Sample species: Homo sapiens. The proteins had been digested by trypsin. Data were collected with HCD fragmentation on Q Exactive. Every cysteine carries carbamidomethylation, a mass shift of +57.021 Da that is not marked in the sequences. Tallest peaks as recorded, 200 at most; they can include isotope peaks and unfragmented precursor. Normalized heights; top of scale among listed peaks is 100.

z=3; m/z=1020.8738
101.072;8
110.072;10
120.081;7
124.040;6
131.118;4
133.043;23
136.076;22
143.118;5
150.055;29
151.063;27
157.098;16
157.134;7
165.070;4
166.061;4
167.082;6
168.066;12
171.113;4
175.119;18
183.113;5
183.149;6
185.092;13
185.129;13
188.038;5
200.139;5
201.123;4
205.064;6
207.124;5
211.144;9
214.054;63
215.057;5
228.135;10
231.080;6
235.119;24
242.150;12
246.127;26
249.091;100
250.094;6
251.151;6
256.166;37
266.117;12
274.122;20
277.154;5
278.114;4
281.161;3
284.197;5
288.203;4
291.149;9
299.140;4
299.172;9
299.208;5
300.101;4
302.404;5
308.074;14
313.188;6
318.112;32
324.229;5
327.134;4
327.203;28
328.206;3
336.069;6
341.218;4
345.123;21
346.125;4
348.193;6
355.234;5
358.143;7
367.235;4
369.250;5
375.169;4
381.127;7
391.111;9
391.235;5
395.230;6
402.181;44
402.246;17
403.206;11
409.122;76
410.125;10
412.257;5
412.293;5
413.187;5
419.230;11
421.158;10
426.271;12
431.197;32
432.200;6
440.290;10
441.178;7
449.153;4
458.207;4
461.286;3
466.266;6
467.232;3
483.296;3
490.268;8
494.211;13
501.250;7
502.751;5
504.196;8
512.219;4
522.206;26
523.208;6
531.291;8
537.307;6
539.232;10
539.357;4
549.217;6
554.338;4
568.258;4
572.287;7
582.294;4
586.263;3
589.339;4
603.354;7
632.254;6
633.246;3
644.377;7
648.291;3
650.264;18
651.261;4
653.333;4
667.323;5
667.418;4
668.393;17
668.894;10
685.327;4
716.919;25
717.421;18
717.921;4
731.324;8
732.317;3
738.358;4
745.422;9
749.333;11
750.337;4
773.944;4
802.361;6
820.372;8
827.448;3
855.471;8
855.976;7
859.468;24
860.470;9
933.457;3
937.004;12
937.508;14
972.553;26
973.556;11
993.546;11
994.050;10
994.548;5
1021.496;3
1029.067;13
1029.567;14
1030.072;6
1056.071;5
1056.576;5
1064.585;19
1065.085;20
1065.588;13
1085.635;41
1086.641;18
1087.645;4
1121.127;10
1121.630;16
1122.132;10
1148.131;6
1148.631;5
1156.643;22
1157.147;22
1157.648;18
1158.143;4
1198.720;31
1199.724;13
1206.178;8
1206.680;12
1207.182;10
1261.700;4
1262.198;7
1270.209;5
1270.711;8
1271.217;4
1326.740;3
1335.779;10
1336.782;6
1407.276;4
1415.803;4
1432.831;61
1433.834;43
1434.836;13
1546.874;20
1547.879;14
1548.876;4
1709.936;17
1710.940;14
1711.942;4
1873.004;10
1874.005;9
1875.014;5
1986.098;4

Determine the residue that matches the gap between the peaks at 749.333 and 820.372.
The peaks are 71.039 apart, matching alanine (A) with residue mass 71.037.

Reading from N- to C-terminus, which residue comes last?
Arginine, R.

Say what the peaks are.
m/z 175.119: y1 +R
m/z 288.203: y2 +L
m/z 402.246: y3 +N
m/z 531.291: y4 +E
m/z 644.377: y5 +L
m/z 745.422: y6 +T
m/z 859.468: y7 +N
m/z 972.553: y8 +L
m/z 1085.635: y9 +L
m/z 1198.720: y10 +L
m/z 1335.779: y11 +H
m/z 668.393: y11^2+
m/z 1432.831: y12 +P
m/z 716.919: y12^2+
m/z 1546.874: y13 +N
m/z 773.944: y13^2+
m/z 1709.936: y14 +Y
m/z 855.471: y14^2+
m/z 1873.004: y15 +Y
m/z 937.004: y15^2+
m/z 1986.098: y16 +L
m/z 993.546: y16^2+
m/z 1029.067: y17^2+ +A
m/z 1064.585: y18^2+ +A
m/z 1121.127: y19^2+ +I
m/z 1156.643: y20^2+ +A
m/z 1206.178: y21^2+ +V
m/z 1270.209: y22^2+ +Q
m/z 1326.740: y23^2+ +L
m/z 249.091: b2 +TM[Oxidation]
m/z 409.122: b3 +C
m/z 522.206: b4 +L
m/z 650.264: b5 +Q
m/z 749.333: b6 +V
m/z 820.372: b7 +A
m/z 933.457: b8 +I
m/z 1415.803: y12-17
m/z 1056.071: y18-17^2+
m/z 1148.131: y20-17^2+
m/z 1261.700: y22-17^2+
m/z 185.092: b2-64
m/z 231.080: b2-18
m/z 345.123: b3-64
m/z 391.111: b3-18
m/z 458.207: b4-64
m/z 504.196: b4-18
m/z 586.263: b5-64
m/z 632.254: b5-18
m/z 731.324: b6-18
m/z 802.361: b7-18
m/z 381.127: a3
m/z 494.211: a4
m/z 143.118: internal VA-28
m/z 157.134: internal AI-28
m/z 171.113: internal VA
m/z 185.129: internal AI
m/z 200.139: internal QV-28
m/z 207.124: internal PH-28
m/z 228.135: internal QV
m/z 235.119: internal PH
m/z 242.150: internal LQ
m/z 246.127: internal CL-28
m/z 251.151: internal HL
m/z 256.166: internal AIA
m/z 274.122: internal CL
m/z 277.154: internal LY
m/z 278.114: internal YN
m/z 284.197: internal VAI
m/z 299.140: internal YY-28
m/z 299.172: internal QVA
m/z 308.074: internal M[Oxidation]C
m/z 327.134: internal YY
m/z 327.203: internal AIAA
m/z 341.218: internal LQV
m/z 348.193: internal ALY
m/z 355.234: internal VAIA
m/z 369.250: internal IAAL
m/z 375.169: internal YNP
m/z 402.181: internal CLQ
m/z 412.257: internal LQVA
m/z 419.230: internal AALY
m/z 421.158: internal M[Oxidation]CL
m/z 441.178: internal YYN
m/z 461.286: internal PHLL
m/z 501.250: internal CLQV
m/z 549.217: internal M[Oxidation]CLQ
m/z 101.072: Imm-Q
m/z 110.072: Imm-H
m/z 133.043: Imm-C(cam)
m/z 136.076: Imm-Y
m/z 250.094: b2 M+1
m/z 328.206: internal AIAA M+1
m/z 346.125: b3-64 M+1
m/z 410.125: b3 M+1
m/z 523.208: b4 M+1
m/z 668.894: y11^2+ M+1
m/z 717.421: y12^2+ M+1
m/z 717.921: y12^2+ M+2
m/z 750.337: b6 M+1
m/z 855.976: y14^2+ M+1
m/z 860.470: y7 M+1
m/z 937.508: y15^2+ M+1
m/z 973.556: y8 M+1
m/z 994.050: y16^2+ M+1
m/z 994.548: y16^2+ M+2
m/z 1029.567: y17^2+ M+1
m/z 1030.072: y17^2+ M+2
m/z 1056.576: y18-17^2+ M+1
m/z 1065.085: y18^2+ M+1
m/z 1065.588: y18^2+ M+2
m/z 1086.641: y9 M+1
m/z 1087.645: y9 M+2
m/z 1121.630: y19^2+ M+1
m/z 1122.132: y19^2+ M+2
m/z 1148.631: y20-17^2+ M+1
m/z 1157.147: y20^2+ M+1
m/z 1157.648: y20^2+ M+2
m/z 1158.143: y20^2+ M+3
m/z 1199.724: y10 M+1
m/z 1206.680: y21^2+ M+1
m/z 1207.182: y21^2+ M+2
m/z 1262.198: y22-17^2+ M+1
m/z 1270.711: y22^2+ M+1
m/z 1271.217: y22^2+ M+2
m/z 1336.782: y11 M+1
m/z 1433.834: y12 M+1
m/z 1434.836: y12 M+2
m/z 1547.879: y13 M+1
m/z 1548.876: y13 M+2
m/z 1710.940: y14 M+1
m/z 1711.942: y14 M+2
m/z 1874.005: y15 M+1
m/z 1875.014: y15 M+2

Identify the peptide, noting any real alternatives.
* TM[Oxidation]CLQVAIAALYYNPHLLLNTLENLR [0.99]

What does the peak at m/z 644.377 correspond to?
The peak at m/z 644.377 is y5: the last 5 residues (LENLR), charge 1+.